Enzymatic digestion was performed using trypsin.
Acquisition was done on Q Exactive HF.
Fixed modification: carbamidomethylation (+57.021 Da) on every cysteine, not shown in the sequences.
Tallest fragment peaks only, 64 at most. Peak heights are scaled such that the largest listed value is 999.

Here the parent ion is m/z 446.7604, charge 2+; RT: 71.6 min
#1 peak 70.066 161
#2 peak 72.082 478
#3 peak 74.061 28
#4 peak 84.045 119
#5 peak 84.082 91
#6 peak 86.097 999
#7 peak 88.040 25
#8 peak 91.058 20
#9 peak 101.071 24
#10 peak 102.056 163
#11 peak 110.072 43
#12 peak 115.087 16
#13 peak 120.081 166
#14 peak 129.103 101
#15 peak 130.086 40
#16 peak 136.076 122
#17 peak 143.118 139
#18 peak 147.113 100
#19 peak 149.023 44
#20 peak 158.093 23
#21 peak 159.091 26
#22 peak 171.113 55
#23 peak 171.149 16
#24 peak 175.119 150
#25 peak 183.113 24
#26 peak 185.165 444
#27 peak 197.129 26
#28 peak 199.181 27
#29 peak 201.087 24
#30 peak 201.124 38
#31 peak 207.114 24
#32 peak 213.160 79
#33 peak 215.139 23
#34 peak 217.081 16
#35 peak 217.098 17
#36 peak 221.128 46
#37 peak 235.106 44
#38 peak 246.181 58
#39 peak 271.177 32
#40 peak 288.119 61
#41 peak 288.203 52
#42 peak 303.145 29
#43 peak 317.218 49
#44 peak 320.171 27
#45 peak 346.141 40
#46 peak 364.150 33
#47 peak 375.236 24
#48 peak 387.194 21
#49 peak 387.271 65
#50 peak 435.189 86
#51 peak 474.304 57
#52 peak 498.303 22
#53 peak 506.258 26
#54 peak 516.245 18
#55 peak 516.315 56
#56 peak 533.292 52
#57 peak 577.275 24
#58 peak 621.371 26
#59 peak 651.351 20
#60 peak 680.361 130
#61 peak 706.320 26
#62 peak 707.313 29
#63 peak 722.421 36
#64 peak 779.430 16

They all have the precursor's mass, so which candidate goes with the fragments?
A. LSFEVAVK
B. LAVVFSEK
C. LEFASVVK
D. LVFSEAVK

LVFSEAVK, choice D.

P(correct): 0.99
What each peak is: 86.097 (imm. L/I), 72.082 (imm. V), 185.165 (a2), 120.081 (imm. F), 102.056 (imm. E), 143.118 (int AV-CO), 680.361 (y6), 84.045 (imm. E-H2O), 129.103 (y1-H2O), 147.113 (y1), 84.082 (imm. K-NH3), 435.189 (int FSEA), 213.160 (b2), 288.119 (int SEA), 246.181 (y2), 171.113 (int AV), 533.292 (y5), 317.218 (y3), 235.106 (int FS), 130.086 (y1-NH3), 346.141 (int FSE-H2O), 364.150 (int FSE), 201.087 (int EA), 207.114 (int FS-CO), 217.098 (int FS-H2O), 779.430 (y7), 217.081 (int SE)
Likely interfering peptide: YRQEELEVLR, 3+, precursor 445.57. Ions: 175.119 (y1), 288.203 (y2), 320.171 (b2), 387.271 (y3), 516.315 (y4), 577.275 (b4), 706.320 (b5)